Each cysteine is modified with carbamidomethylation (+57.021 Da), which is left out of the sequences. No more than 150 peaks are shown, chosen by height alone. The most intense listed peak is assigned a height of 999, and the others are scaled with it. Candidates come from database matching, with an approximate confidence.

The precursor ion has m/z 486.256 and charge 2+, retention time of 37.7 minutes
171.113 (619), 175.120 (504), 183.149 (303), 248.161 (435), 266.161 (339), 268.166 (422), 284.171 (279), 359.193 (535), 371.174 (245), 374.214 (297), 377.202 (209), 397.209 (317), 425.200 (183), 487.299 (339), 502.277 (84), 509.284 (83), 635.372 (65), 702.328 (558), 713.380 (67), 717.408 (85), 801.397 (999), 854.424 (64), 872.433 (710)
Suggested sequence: VAVN[-17.0265]VEETK
Certainty: 70%
Neutral mass: 970.497 Da
Fragment matches: 171.113 b_2+, 248.161 y_2+, 359.193 y_3-H2O+, 377.202 y_3+, 425.200 internal VN[-17.0265]VE, 702.328 y_6+, 801.397 y_7+, 854.424 y_8-H2O+, 872.433 y_8+

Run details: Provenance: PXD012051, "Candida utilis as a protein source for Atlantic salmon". organism=Salmo salar. Sample conditions: material: blood plasma. The protein sample was treated with trypsin for digestion. Acquisition was done on Q Exactive.